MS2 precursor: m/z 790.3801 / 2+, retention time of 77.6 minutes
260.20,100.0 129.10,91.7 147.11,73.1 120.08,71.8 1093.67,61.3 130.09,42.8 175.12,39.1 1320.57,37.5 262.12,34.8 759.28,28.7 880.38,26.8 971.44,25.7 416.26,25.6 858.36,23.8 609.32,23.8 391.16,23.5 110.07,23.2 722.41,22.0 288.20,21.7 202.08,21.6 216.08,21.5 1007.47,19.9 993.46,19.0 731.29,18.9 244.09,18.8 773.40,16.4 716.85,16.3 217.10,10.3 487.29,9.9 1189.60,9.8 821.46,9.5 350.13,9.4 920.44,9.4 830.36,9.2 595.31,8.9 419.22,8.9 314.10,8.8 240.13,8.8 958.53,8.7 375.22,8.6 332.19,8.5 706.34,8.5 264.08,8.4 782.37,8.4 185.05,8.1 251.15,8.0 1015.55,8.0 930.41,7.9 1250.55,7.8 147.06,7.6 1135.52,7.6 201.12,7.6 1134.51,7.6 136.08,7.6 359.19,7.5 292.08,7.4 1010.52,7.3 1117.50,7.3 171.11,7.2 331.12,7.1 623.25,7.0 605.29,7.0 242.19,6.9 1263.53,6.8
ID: FNEC[Propionamide]GHVLYADIK
Match probability: 90%
Modifications: propionamide on C4 | Molecular formula: C71H106N18O21S | Theoretical neutral mass: 1578.7501 Da | Protein: Heterogeneous nuclear ribonucleoprotein M (Hnrnpm, Q9D0E1) | Order not shown by the fragments: none
Identified fragments:
260.20,100.0[y2] 129.10,91.7[y1-H2O] 147.11,73.1[y1] 120.08,71.8[Imm-F] 1093.67,61.3[?] 130.09,42.8[y1-NH3] 175.12,39.1[?] 1320.57,37.5[b11] 262.12,34.8[b2] 759.28,28.7[b6] 880.38,26.8[?] 971.44,25.7[b8] 416.26,25.6[?] 858.36,23.8[b7] 609.32,23.8[y5] 391.16,23.5[b3] 110.07,23.2[Imm-H] 722.41,22.0[y6] 288.20,21.7[?] 202.08,21.6[?] 216.08,21.5[?] 1007.47,19.9[?] 993.46,19.0[?] 731.29,18.9[a6] 244.09,18.8[int(NE)] 773.40,16.4[?] 716.85,16.3[y12++] 217.10,10.3[?] 487.29,9.9[?] 1189.60,9.8[y10] 821.46,9.5[y7] 350.13,9.4[int(YAD)] 920.44,9.4[?] 830.36,9.2[a7] 595.31,8.9[y10++] 419.22,8.9[?] 314.10,8.8[?] 240.13,8.8[?] 958.53,8.7[y8] 375.22,8.6[y3] 332.19,8.5[?] 706.34,8.5[?] 264.08,8.4[?] 782.37,8.4[?] 185.05,8.1[?] 251.15,8.0[?] 1015.55,8.0[y9] 930.41,7.9[?] 1250.55,7.8[?] 147.06,7.6[?] 1135.52,7.6[b9 iso1] 201.12,7.6[?] 1134.51,7.6[b9] 136.08,7.6[Imm-Y] 359.19,7.5[?] 292.08,7.4[?] 1010.52,7.3[?] 1117.50,7.3[?] 171.11,7.2[?] 331.12,7.1[?] 623.25,7.0[?] 605.29,7.0[?] 242.19,6.9[y2-H2O] 1263.53,6.8[?]

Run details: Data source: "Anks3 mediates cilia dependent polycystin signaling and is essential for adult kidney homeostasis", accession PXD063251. The sample material stems from Mus musculus. Sample conditions: strain: Pkd1 flox/flox; Pax8rtTA; TetOCre; material: primary kidney cell culture; extract: anti-Anks3 immunoprecipitate, 75 kDa gel band. Enzymatic digestion was performed using trypsin. Recorded on Q Exactive Plus.